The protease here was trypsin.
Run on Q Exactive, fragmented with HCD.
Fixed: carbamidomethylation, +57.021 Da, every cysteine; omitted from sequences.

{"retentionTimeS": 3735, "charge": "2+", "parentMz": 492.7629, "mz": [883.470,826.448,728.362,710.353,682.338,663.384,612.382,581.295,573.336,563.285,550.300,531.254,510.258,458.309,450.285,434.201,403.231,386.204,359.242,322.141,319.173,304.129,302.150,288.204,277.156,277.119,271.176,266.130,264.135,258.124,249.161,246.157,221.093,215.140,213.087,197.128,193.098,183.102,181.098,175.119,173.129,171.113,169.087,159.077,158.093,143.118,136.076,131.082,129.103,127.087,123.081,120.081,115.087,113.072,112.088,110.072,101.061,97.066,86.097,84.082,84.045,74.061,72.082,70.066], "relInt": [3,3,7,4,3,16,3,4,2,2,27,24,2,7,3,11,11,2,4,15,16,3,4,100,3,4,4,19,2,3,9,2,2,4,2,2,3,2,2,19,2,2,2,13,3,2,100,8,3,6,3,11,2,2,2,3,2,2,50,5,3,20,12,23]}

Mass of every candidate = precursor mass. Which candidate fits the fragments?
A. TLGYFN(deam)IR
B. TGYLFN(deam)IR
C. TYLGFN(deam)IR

(B)
Count the b and y ions that match: 6 for A, 9 for B and 5 for C.

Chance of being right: 99%
Fragment annotation:
74.061  a1
86.097  L/I immonium
112.088  R-NH3 immonium
120.081  F immonium
131.082  a2
136.076  Y immonium
158.093  y1-NH3
159.077  b2
175.119  y1
193.098  int. GY-CO
221.093  int. GY
249.161  int. YL-CO
271.176  y2-NH3
277.156  int. YL
288.204  y2
304.129  b3-H2O
322.141  b3
386.204  y3-NH3
403.231  y3
550.300  y4
663.384  y5
826.448  y6
883.470  y7